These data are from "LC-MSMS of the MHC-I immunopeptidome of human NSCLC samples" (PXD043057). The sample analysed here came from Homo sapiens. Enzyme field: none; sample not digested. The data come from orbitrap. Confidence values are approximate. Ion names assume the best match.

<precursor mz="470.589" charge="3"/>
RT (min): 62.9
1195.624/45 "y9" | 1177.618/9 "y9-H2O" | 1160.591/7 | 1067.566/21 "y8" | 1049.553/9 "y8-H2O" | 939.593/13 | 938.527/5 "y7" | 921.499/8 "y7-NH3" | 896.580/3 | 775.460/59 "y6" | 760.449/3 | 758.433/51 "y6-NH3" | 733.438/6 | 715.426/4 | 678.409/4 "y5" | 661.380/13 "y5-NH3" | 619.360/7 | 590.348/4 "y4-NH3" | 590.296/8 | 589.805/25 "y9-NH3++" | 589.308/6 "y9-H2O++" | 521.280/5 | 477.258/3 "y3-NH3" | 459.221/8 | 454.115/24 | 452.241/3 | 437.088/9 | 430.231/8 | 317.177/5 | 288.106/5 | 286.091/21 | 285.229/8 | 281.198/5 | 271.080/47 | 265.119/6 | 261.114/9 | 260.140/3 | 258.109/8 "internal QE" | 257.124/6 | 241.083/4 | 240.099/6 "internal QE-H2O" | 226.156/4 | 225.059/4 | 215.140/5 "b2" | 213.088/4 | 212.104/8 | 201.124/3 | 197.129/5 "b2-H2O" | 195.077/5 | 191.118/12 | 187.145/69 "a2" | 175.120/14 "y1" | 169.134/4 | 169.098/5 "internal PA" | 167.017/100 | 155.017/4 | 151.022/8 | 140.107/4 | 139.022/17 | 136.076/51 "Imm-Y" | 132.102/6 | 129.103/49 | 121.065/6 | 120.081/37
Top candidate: TLQEYPAIRYR
Est. probability: 0.99
Calculated monoisotopic mass: 1408.7463 Da
Share of listed intensity explained: 46%
Bond coverage: 6 of 10
Protein: Syntaxin-binding protein 2 (STXBP2, Q15833)
Stretches of unproven order: T1-L2, A7-Y10